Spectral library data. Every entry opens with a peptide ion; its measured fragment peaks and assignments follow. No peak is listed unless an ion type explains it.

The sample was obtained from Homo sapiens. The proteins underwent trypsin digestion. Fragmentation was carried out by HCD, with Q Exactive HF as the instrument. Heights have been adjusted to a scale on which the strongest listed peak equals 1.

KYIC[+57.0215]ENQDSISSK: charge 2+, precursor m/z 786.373
m/z: 129.103; intensity: 1.00; label: y1-H2O
m/z: 130.087; intensity: 0.13; label: y1-NH3
m/z: 133.043; intensity: 0.05; label: immonium C(cam)
m/z: 136.076; intensity: 0.11; label: immonium Y
m/z: 147.113; intensity: 0.24; label: y1
m/z: 216.135; intensity: 0.08; label: y2-H2O
m/z: 234.146; intensity: 0.27; label: y2
m/z: 264.170; intensity: 0.06; label: a2
m/z: 274.156; intensity: 0.11; label: b2-H2O
m/z: 275.139; intensity: 0.07; label: b2-NH3
m/z: 290.080; intensity: 0.08; label: C[+57.0215]E internal
m/z: 292.165; intensity: 0.17; label: b2
m/z: 321.177; intensity: 0.49; label: y3
m/z: 377.257; intensity: 0.08; label: a3
m/z: 387.240; intensity: 0.14; label: b3-H2O
m/z: 388.228; intensity: 0.05; label: b3-NH3
m/z: 404.123; intensity: 0.06; label: C[+57.0215]EN internal
m/z: 405.249; intensity: 0.16; label: b3
m/z: 434.262; intensity: 0.11; label: y4
m/z: 521.292; intensity: 0.24; label: y5
m/z: 636.320; intensity: 0.10; label: y6
m/z: 694.320; intensity: 0.05; label: b5
m/z: 764.375; intensity: 0.06; label: y7
m/z: 777.856; intensity: 0.06; label: precursor-NH3(2+)
m/z: 878.424; intensity: 0.16; label: y8
m/z: 1007.466; intensity: 0.13; label: y9
m/z: 1051.455; intensity: 0.11; label: b8
m/z: 1120.465; intensity: 0.05; label: b9-H2O
m/z: 1138.490; intensity: 0.10; label: b9
m/z: 1150.472; intensity: 0.06; label: y10-NH3
m/z: 1167.496; intensity: 0.40; label: y10
m/z: 1251.562; intensity: 0.05; label: b10
m/z: 1280.580; intensity: 0.33; label: y11
m/z: 1443.641; intensity: 0.16; label: y12
Probability correct: 99%

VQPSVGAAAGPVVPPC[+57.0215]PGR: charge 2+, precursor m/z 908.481
m/z: 167.081; intensity: 0.09; label: PS-H2O internal
m/z: 175.119; intensity: 0.10; label: y1
m/z: 185.092; intensity: 0.10; label: PS internal
m/z: 211.107; intensity: 0.09; label: b2-NH3
m/z: 228.134; intensity: 0.26; label: b2
m/z: 254.149; intensity: 0.06; label: GPV internal
m/z: 266.150; intensity: 0.16; label: PSV-H2O internal
m/z: 284.159; intensity: 0.09; label: PSV internal
m/z: 329.194; intensity: 0.11; label: y3
m/z: 394.208; intensity: 0.09; label: b4-H2O
m/z: 412.217; intensity: 0.08; label: b4
m/z: 483.254; intensity: 0.08; label: PSVGAA internal
m/z: 666.305; intensity: 0.11; label: y6-NH3
m/z: 683.328; intensity: 1.00; label: y6
m/z: 782.402; intensity: 0.08; label: y7
m/z: 978.519; intensity: 0.31; label: y9
m/z: 1035.538; intensity: 0.49; label: y10
m/z: 1106.574; intensity: 0.32; label: y11
m/z: 1177.615; intensity: 0.22; label: y12
m/z: 1248.657; intensity: 0.09; label: y13
m/z: 1305.673; intensity: 0.36; label: y14
m/z: 1404.747; intensity: 0.07; label: y15
m/z: 1588.828; intensity: 0.25; label: y17
Probability correct: 99%

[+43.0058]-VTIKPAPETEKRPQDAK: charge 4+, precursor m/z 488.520
m/z: 129.102; intensity: 1.00; label: y1-H2O
m/z: 130.087; intensity: 0.07; label: y1-NH3
m/z: 141.102; intensity: 0.08; label: PA-CO internal
m/z: 143.082; intensity: 0.20; label: b1
m/z: 147.113; intensity: 0.15; label: y1
m/z: 169.097; intensity: 0.07; label: PA internal
m/z: 199.109; intensity: 0.05; label: PE-CO internal
m/z: 201.124; intensity: 0.08; label: y2-NH3
m/z: 218.150; intensity: 0.42; label: y2
m/z: 226.119; intensity: 0.05; label: b2-H2O
m/z: 227.103; intensity: 0.07; label: PE internal
m/z: 244.130; intensity: 0.07; label: b2
m/z: 297.191; intensity: 0.06; label: KPA internal
m/z: 421.745; intensity: 0.06; label: y7(2+)
m/z: 532.287; intensity: 0.08; label: y14(3+)
m/z: 536.791; intensity: 0.11; label: y9(2+)
m/z: 558.285; intensity: 0.05; label: y5
m/z: 601.312; intensity: 0.06; label: y10(2+)
m/z: 640.834; intensity: 0.09; label: y11-H2O(2+)
m/z: 649.839; intensity: 0.48; label: y11(2+)
m/z: 685.357; intensity: 0.10; label: y12(2+)
m/z: 724.877; intensity: 0.09; label: y13-H2O(2+)
m/z: 733.884; intensity: 0.51; label: y13(2+)
m/z: 797.932; intensity: 0.09; label: y14(2+)
m/z: 842.490; intensity: 0.05; label: y7
m/z: 1298.662; intensity: 0.06; label: y11
Probability correct: 90%

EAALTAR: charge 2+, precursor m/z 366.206
m/z: 158.093; intensity: 0.10; label: y1-NH3
m/z: 173.093; intensity: 0.20; label: a2
m/z: 175.119; intensity: 1.00; label: y1
m/z: 183.077; intensity: 0.12; label: b2-H2O
m/z: 246.156; intensity: 0.19; label: y2
m/z: 347.204; intensity: 0.90; label: y3
m/z: 460.289; intensity: 0.39; label: y4
m/z: 531.323; intensity: 0.48; label: y5
Probability correct: 95%

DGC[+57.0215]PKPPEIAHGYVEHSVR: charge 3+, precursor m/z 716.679
m/z: 133.042; intensity: 0.20; label: immonium C(cam)
m/z: 136.075; intensity: 0.06; label: immonium Y
m/z: 175.118; intensity: 0.18; label: y1
m/z: 226.154; intensity: 0.55; label: PK internal
m/z: 324.154; intensity: 0.06; label: PPE internal
m/z: 333.084; intensity: 0.15; label: b3
m/z: 437.237; intensity: 0.06; label: PPEI internal
m/z: 498.274; intensity: 0.15; label: y4
m/z: 508.272; intensity: 0.07; label: PPEIA internal
m/z: 542.268; intensity: 0.24; label: y9(2+)
m/z: 577.785; intensity: 0.07; label: y10(2+)
m/z: 601.778; intensity: 0.05; label: b11(2+)
m/z: 627.318; intensity: 0.11; label: y5
m/z: 630.294; intensity: 0.09; label: b12(2+)
m/z: 634.326; intensity: 0.05; label: y11(2+)
m/z: 726.385; intensity: 0.14; label: y6
m/z: 747.374; intensity: 0.17; label: y13(2+)
m/z: 787.389; intensity: 0.05; label: y14-NH3(2+)
m/z: 795.900; intensity: 1.00; label: y14(2+)
m/z: 881.375; intensity: 0.14; label: b8
m/z: 889.448; intensity: 0.17; label: y7
m/z: 908.474; intensity: 0.12; label: y16(2+)
m/z: 946.469; intensity: 0.57; label: y8
m/z: 1065.499; intensity: 0.19; label: b10
m/z: 1083.532; intensity: 0.16; label: y9
m/z: 1154.564; intensity: 0.11; label: y10
Probability correct: 99%